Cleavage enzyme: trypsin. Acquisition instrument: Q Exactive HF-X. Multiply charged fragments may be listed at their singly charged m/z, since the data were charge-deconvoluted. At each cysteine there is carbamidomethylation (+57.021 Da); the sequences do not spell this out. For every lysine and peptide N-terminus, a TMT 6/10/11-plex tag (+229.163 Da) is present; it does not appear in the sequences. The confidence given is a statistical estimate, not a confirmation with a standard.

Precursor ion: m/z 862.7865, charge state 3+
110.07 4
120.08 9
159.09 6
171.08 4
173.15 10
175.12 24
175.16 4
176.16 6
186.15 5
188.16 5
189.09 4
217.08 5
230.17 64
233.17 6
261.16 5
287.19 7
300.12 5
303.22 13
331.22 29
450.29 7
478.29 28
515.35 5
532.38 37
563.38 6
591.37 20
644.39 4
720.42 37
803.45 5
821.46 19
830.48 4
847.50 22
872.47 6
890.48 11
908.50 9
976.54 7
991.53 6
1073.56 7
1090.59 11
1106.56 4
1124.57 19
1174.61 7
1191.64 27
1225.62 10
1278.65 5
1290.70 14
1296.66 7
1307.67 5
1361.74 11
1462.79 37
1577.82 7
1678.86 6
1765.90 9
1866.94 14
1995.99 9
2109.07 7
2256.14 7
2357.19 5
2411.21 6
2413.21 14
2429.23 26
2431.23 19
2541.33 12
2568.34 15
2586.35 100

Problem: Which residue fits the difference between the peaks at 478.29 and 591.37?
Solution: The gap amounts to 113.08; the matching residue is leucine or isoleucine (L/I) at residue mass 113.08.

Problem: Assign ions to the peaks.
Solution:
  175.12 y1
  532.38 y2
  847.50 y4
  976.54 y5
  1090.59 y6
  1191.64 y7
  1290.70 y8
  1361.74 y9
  1462.79 y10
  1577.82 y11
  1678.86 y12
  1765.90 y13
  1866.94 y14
  1995.99 y15
  2109.07 y16
  2256.14 y17
  331.22 b1
  478.29 b2
  591.37 b3
  720.42 b4
  821.46 b5
  908.50 b6
  1124.57 b8
  1225.62 b9
  1296.66 b10
  515.35 y2-NH3
  644.39 y3-NH3
  830.48 y4-NH3
  1073.56 y6-NH3
  1174.61 y7-NH3
  803.45 b5-H2O
  890.48 b6-H2O
  991.53 b7-H2O
  1106.56 b8-H2O
  1278.65 b10-H2O
  303.22 a1
  450.29 a2
  563.38 a3
  2586.35 p
  171.08 int(TS-H2O)
  189.09 int(TS)
  217.08 int(TD)
  233.17 int(FL-CO)
  261.16 int(FL)
  120.08 immonium F
  159.09 immonium W
  230.17 tag ion

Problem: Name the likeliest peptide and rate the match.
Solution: {"TFLETSTDTAVTNEWEKR": 0.99}